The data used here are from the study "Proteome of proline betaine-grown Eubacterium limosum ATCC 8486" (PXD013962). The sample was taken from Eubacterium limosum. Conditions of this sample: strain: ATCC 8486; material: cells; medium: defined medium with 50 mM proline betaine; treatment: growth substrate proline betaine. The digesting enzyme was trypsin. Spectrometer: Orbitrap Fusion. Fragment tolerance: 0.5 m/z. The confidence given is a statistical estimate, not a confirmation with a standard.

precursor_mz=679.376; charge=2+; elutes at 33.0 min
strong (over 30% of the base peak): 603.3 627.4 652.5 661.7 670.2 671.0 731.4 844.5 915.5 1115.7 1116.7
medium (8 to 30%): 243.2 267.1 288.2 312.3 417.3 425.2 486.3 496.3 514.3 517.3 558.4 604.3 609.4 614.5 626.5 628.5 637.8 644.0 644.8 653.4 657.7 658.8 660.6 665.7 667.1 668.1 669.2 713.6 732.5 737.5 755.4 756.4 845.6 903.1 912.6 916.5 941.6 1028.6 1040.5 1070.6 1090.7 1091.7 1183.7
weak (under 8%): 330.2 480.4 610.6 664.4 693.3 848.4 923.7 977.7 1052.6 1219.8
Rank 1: IESLAIQWELR (99%)
Modifications: none
Chemical formula: C62H100N16O18
Monoisotopic mass: 1356.7402 Da
Matched intensity: 63%
Cleavages seen: 9 of 10
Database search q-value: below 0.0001
Fragment assignments: y2 288.2; y3 417.3; y4 603.3; y5 731.4; y6 844.5; y7 915.5; y8 1028.6; y9 1115.7; y9(2+) 558.4; b2 243.2; b3 330.2; b5 514.3; b6 627.4; b7 755.4; b8 941.6; b9 1070.6; b10 1183.7; b4-H2O 425.2; b5-H2O 496.3; b6-H2O 609.4; b7-H2O 737.5; b8-H2O 923.7; b9-H2O 1052.6; a5 486.3; precursor-H2O(2+) 670.2; y4 iso1 604.3; b6-H2O iso1 610.6; b6 iso1 628.5; y5 iso1 732.5; b7 iso1 756.4; y6 iso1 845.6; y7 iso1 916.5; y9 iso1 1116.7